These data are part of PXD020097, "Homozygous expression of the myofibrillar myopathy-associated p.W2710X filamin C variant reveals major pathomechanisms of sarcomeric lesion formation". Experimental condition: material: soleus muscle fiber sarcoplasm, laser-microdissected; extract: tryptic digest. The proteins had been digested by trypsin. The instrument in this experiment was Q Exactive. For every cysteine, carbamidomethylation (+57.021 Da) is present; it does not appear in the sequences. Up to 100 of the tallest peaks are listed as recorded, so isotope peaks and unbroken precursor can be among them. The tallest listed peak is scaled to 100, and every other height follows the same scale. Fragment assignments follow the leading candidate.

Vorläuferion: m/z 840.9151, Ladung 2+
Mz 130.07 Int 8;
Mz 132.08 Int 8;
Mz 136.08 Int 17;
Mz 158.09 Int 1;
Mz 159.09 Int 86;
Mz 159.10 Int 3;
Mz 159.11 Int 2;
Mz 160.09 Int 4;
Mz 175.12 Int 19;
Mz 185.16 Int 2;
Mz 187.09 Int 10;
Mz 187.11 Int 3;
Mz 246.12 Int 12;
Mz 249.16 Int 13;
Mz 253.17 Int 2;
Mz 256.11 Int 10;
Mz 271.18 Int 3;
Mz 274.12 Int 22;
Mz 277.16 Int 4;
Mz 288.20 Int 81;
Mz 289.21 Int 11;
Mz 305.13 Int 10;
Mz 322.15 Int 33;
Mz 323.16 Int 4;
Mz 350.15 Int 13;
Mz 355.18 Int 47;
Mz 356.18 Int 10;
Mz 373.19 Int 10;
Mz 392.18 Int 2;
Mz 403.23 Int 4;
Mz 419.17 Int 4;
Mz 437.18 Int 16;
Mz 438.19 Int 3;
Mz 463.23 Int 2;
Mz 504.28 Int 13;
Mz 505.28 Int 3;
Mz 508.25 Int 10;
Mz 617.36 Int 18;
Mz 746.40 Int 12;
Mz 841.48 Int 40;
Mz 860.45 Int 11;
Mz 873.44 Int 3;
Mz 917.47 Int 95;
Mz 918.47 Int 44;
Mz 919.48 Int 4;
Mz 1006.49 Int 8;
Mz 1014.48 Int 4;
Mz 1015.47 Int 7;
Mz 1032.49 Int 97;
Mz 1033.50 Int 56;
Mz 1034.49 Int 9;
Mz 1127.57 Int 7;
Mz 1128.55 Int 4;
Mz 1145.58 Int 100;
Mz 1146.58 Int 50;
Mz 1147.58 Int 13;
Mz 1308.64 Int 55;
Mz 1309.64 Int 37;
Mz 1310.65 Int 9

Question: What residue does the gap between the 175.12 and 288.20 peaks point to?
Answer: Delta = 113.08; match: leucine or isoleucine (L/I) (residue mass 113.08).

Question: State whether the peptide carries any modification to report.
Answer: No, none to report.

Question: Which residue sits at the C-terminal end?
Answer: Arginine, symbol R.

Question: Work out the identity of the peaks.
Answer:
175.12,y1
288.20,y2
403.23,y3
504.28,y4
617.36,y5
746.40,y6
860.45,y7
917.47,y8
1032.49,y9
1145.58,y10
1308.64,y11
187.11,b2
373.19,b3
158.09,y1-NH3
271.18,y2-NH3
1014.48,y9-H2O
1015.47,y9-NH3
1127.57,y10-H2O
1128.55,y10-NH3
355.18,b3-H2O
159.11,a2
246.12,int SW-CO
249.16,int YL-CO
256.11,int SW-H2O
274.12,int SW
277.16,int YL
322.15,int WY-CO
350.15,int WY
392.18,int YLD
419.17,int SWY-H2O
437.18,int SWY
463.23,int WYL
136.08,immonium Y
159.09,immonium W
160.09,immonium W 13C
289.21,y2 13C
323.16,int WY-CO 13C
356.18,b3-H2O 13C
438.19,int SWY 13C
505.28,y4 13C
918.47,y8 13C
919.48,y8 13C2
1033.50,y9 13C
1034.49,y9 13C2
1146.58,y10 13C
1147.58,y10 13C2
1309.64,y11 13C
1310.65,y11 13C2

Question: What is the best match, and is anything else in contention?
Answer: VSWYLDGNEITDLR
Conf.: very strong

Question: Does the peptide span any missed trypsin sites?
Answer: Zero.

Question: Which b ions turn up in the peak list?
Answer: b2 and b3.